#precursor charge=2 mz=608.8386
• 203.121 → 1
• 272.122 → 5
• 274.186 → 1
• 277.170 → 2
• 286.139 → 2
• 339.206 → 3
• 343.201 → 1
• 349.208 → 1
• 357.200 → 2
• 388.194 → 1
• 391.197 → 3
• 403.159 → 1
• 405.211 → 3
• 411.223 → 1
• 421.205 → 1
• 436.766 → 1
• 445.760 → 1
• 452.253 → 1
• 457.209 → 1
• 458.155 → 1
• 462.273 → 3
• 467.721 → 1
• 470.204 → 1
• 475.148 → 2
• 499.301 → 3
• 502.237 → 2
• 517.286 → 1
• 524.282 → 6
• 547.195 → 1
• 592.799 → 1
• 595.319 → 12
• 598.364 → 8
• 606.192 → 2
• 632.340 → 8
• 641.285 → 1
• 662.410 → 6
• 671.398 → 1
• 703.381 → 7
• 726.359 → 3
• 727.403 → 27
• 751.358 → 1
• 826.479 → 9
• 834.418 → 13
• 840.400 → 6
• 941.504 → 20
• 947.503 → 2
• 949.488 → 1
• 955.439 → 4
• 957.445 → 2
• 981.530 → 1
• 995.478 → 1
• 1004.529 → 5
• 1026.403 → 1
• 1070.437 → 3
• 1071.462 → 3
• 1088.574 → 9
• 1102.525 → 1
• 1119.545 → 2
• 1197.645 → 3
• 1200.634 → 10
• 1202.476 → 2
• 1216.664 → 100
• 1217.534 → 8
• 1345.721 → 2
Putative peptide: KFDVEVINPR 0.99
Modified residues: none; Molecular formula: C55H89N15O16; Cleavages seen: 6 of 9; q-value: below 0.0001; Protein match: Cell division protein FtsI (Penicillin-binding protein 3) (SAMN05444388_10195, A0A1M5FTV0); Location: 467-476; Precursor neutral mass: 1215.663 Da; Order taken from the database: I7-R10
Peak identities:
y4 499.30
y5 598.36
y6 727.40
y7 826.48
y8 941.50
y9 1088.57
b3 391.20
parent 1216.66
Further peaks fit a co-eluting peptide: VDGLMANLNSGK, charge 2, m/z 609.81; its peaks: b3 272.12, y4 405.21, y6 632.34, y8 834.42, y9 947.50, y11 1119.55

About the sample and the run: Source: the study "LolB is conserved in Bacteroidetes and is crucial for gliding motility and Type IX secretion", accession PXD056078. The sample was prepared from Flavobacterium johnsoniae. Proteolysis: trypsin. The spectra were recorded on timsTOF Pro.